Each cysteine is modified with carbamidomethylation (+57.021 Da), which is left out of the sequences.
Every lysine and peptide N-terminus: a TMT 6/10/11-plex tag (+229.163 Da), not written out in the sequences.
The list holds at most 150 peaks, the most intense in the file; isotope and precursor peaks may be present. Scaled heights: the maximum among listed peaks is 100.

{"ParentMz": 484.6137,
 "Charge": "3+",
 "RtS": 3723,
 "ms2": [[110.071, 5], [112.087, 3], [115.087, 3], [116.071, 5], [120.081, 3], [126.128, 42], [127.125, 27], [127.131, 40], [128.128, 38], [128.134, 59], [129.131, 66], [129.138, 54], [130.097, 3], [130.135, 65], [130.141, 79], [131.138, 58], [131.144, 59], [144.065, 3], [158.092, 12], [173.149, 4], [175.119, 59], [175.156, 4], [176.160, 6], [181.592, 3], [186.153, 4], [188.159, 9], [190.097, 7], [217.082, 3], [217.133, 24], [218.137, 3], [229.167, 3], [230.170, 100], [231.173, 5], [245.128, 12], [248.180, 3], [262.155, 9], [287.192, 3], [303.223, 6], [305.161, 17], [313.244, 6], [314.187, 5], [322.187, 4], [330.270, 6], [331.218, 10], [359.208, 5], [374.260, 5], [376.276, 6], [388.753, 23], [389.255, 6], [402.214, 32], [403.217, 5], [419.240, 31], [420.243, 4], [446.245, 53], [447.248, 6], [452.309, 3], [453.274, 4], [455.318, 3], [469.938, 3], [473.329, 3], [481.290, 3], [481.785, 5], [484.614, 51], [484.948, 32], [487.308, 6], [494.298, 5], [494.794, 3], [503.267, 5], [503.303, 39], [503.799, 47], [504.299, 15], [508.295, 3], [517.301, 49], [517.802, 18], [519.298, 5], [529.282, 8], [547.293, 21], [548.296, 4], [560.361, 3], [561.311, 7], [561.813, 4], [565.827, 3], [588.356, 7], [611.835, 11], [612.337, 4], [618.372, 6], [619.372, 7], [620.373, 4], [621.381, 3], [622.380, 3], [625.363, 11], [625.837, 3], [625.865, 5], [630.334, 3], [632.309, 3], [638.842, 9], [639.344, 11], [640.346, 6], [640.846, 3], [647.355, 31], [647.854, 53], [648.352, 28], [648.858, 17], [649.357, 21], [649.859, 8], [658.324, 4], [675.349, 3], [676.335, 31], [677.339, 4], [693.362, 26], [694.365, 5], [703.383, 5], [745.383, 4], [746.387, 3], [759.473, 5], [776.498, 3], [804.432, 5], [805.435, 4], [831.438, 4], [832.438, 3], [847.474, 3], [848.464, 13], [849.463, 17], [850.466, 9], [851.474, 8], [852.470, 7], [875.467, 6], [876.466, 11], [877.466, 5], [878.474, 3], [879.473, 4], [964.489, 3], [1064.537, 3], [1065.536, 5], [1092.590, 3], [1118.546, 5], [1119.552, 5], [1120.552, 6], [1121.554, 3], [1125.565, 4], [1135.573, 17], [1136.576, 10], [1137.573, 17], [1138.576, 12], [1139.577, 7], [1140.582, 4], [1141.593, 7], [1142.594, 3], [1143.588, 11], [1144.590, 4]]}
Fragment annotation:
175.119,y1 +R
322.187,y2 +F
419.240,y3 +P
776.498,y4 +K
388.753,y4²⁺
453.274,y5²⁺ +E
503.799,y6²⁺ +T
561.311,y7²⁺ +D
331.218,b1 +T
446.245,b2 +D
547.293,b3 +T
676.335,b4 +E
517.301,b5²⁺ +K
565.827,b6²⁺ +P
158.092,y1-NH3
305.161,y2-NH3
402.214,y3-NH3
759.473,y4-NH3
529.282,b3-H2O
658.324,b4-H2O
508.295,b5-H2O²⁺
303.223,a1
519.298,a3
484.614,parent³⁺
588.356,internal TEK
703.383,internal DTEK
112.087,imm. R-NH3
120.081,imm. F
230.170,tag ion
126.128,tag reporter
127.125,tag reporter
127.131,tag reporter
128.128,tag reporter
128.134,tag reporter
129.131,tag reporter
129.138,tag reporter
130.135,tag reporter
130.141,tag reporter
131.138,tag reporter
131.144,tag reporter
231.173,tag ion iso1
389.255,y4²⁺ iso1
403.217,y3-NH3 iso1
420.243,y3 iso1
447.248,b2 iso1
484.948,parent³⁺ iso1
504.299,y6²⁺ iso1
517.802,b5²⁺ iso1
548.296,b3 iso1
561.813,y7²⁺ iso1
677.339,b4 iso1
ID: TDTEKPFR, almost certain
Elemental formula: C59[13C]8H108N14[15N]2O19
Mass error: +0.5 ppm
Explained intensity: 63%
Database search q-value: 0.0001
Protein: Thyroid hormone receptor-associated protein 3 (THRAP3, A0A4X1VYM7)
Species: Sus scrofa
Observed mass: 1450.819 Da
Residues the ladder does not order: none

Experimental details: Source organism: Sus scrofa domesticus. The study compares lung proteomes of control pigs and pigs that breathed hydrogen sulfide, using this as a test case for MS2, SPS-MS3 and real-time-search MS3 acquisition of TMT-labelled peptides. All conditions are pooled in one TMT 11-plex, so each run holds a mix of control and H2S samples and differs only in acquisition method. Sample details: material: lung tissue; tmt mix: control and hydrogen sulfide inhalation lung samples; fraction: fraction 4. Peptides were generated by digestion with trypsin. Which instrument and fragmentation? Orbitrap Fusion Lumos and HCD.